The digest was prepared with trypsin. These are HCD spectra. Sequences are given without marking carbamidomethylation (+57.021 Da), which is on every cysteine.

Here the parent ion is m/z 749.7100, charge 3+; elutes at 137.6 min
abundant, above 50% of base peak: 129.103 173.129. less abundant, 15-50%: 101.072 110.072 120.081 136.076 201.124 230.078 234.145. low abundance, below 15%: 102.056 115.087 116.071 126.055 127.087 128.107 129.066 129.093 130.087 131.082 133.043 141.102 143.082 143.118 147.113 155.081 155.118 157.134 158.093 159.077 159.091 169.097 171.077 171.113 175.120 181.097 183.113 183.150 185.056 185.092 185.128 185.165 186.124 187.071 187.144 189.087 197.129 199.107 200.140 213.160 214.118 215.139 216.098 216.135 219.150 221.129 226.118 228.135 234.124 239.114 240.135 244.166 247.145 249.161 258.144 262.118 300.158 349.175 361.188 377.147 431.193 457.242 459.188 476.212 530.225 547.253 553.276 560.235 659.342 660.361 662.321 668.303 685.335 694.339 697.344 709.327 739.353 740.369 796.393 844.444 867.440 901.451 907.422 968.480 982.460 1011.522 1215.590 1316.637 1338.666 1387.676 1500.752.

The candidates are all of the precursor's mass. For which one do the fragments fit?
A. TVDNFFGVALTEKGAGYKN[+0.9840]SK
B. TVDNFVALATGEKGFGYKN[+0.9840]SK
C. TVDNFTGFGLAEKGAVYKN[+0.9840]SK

It's B: TVDNFVALATGEKGFGYKN[+0.9840]SK. Match counts for b and y ions: 6 for A, 11 for B and 5 for C.

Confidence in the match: 90%
Fragment assignments: 173.13 a2, 129.10 y1-H2O, 120.08 immonium F, 234.15 y2, 230.08 int. DN, 136.08 immonium Y, 201.12 b2, 349.18 y3, 147.11 y1, 143.12 int. VA-CO, 157.13 int. AL-CO, 171.11 int. VA, 130.09 y1-NH3, 901.45 y8, 183.11 b2-H2O, 1316.64 y12, 1215.59 y11, 262.12 int. NF, 185.13 int. AL, 186.12 int. KG, 1387.68 y13, 102.06 immonium E, 159.08 int. TG, 234.12 int. NF-CO, 476.21 int. VDNF, 361.19 int. NFV, 219.15 int. FV-CO, 240.14 int. EK-H2O, 694.34 y13^2, 258.14 int. EK, 1500.75 y14, 560.24 b5-NH3, 247.15 int. FV, 697.34 y6, 187.07 int. GE, 685.34 y13-H2O^2, 131.08 int. TG-CO, 1011.52 y9-H2O, 216.14 y2-H2O